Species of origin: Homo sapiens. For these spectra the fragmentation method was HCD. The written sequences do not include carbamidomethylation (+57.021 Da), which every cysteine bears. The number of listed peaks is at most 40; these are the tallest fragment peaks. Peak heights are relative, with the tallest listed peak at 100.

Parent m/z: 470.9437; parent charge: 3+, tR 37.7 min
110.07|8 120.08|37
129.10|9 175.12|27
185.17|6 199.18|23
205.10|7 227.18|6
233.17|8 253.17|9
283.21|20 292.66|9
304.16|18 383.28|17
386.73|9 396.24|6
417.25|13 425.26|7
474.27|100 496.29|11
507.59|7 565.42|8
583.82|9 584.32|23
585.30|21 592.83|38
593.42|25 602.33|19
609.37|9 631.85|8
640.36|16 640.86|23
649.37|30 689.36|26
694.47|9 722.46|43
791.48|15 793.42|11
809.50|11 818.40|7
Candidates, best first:
  IIRPLESQGIER: 99%
Matched intensity: 78% | Backbone bonds with an ion: 10 of 11 | Neutral mass: 1409.809 Da | Order not shown by the fragments: P4-L5
Fragment annotation: [(175.12, "y1"), (199.18, "a2"), (227.18, "b2"), (292.66, "y5-H2O++"), (304.16, "y2"), (383.28, "b3"), (396.24, "b7-H2O++"), (417.25, "y3"), (474.27, "y4"), (496.29, "internal RPLE"), (565.42, "a5"), (583.82, "y10-H2O++"), (584.32, "y5-H2O"), (585.30, "y5-NH3"), (592.83, "y10++"), (593.42, "b5"), (602.33, "y5"), (640.36, "y11-H2O++"), (640.86, "y11-NH3++"), (649.37, "y11++"), (689.36, "y6"), (694.47, "a6"), (722.46, "b6"), (791.48, "b7-H2O"), (809.50, "b7"), (818.40, "y7")]